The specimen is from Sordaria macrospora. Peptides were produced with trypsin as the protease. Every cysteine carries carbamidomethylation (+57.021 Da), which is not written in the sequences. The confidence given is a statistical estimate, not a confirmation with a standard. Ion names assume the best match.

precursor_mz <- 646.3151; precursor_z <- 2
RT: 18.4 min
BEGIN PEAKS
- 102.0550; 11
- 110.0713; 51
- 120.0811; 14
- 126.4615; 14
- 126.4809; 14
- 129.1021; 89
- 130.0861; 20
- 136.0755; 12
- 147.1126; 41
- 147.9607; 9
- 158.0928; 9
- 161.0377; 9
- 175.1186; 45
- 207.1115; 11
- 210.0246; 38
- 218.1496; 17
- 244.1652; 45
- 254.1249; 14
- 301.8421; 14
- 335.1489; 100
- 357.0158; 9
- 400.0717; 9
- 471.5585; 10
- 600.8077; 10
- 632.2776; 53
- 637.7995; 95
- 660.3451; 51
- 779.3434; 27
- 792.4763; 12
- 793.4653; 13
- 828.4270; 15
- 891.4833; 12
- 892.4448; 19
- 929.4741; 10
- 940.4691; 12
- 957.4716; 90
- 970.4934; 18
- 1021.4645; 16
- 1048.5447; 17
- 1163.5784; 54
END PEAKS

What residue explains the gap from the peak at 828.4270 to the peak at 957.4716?
A gap of 129.0446 fits glutamate (E), residue mass 129.0426.

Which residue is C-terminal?
R, arginine.

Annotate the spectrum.
175.1186 y1 | 335.1489 y2 | 632.2776 y5 | 779.3434 y6 | 892.4448 y7 | 1021.4645 y8 | 660.3451 b5 | 828.4270 b7 | 957.4716 b8 | 158.0928 y1-NH3 | 254.1249 b2-NH3 | 940.4691 b8-NH3 | 929.4741 a8 | 637.7995 p-NH3^2+ | 102.0550 imm E | 120.0811 imm F

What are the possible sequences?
{"NREIFPAECR": "99%"}

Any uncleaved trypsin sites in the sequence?
1, after R2.

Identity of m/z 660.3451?
That's b5 at m/z 660.3451, in other words the first 5 residues (NREIF), charge 1+.

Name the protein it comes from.
DNA-directed RNA polymerase subunit beta (SMACR_04919, A0A8S8ZQE4), residues 114 to 123.

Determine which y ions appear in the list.
y1, y2, y5, y6, y7 and y8.